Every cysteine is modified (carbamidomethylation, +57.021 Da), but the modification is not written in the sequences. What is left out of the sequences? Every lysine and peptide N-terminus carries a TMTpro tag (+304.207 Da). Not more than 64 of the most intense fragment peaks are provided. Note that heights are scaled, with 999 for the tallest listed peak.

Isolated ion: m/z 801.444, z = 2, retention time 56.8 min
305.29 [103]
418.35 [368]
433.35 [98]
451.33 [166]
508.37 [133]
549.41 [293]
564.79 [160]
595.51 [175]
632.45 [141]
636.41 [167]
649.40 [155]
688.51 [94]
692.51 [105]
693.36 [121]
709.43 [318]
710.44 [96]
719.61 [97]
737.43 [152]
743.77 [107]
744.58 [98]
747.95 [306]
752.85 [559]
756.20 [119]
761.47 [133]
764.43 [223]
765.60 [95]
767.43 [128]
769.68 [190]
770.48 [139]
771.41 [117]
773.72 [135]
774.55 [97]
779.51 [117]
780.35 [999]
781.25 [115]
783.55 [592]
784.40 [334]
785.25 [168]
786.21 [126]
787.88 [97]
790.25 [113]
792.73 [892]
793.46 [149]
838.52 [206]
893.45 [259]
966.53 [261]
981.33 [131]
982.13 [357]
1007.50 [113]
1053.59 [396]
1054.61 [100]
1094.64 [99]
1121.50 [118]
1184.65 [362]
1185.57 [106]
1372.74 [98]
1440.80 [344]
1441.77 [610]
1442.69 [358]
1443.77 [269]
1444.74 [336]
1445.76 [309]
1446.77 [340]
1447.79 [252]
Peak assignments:
y1 +K	451.33
y2 +G	508.37
y3 +S	595.51
y4 +N	709.43
y5 +E	838.52
y7 +GA	966.53
y8 +S	1053.59
y9 +M	1184.65
b1 +L	418.35
b2 +M	549.41
b3 +S	636.41
b4 +G	693.36
b5 +A	764.43
b6 +E	893.45
b7 +N	1007.50
b8 +S	1094.64
y1-H2O	433.35
y4-NH3	692.51
prec-H2O++	792.73
y4 iso1	710.44
b5 iso1	765.60
y8 iso1	1054.61
y9 iso1	1185.57
Shortlist:
- LMSGAENSGK, probability 0.99
Calculated monoisotopic mass: 1600.8740 Da
Cleavages seen: 9 of 9
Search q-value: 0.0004
Organism: Rattus norvegicus
Neutral mass: 1600.873 Da
Residues the ladder does not order: none

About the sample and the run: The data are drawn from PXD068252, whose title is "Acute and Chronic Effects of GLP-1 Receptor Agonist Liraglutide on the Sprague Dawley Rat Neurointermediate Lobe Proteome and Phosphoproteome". The sample under study is from Rattus norvegicus. Recorded for this sample: material: neurointermediate lobe of pituitary; strain: Sprague Dawley; fraction: 10. For digestion, trypsin was used. The instrument was Orbitrap Fusion Lumos, and the fragmentation method was CID. Fragment tolerance: 0.5 m/z.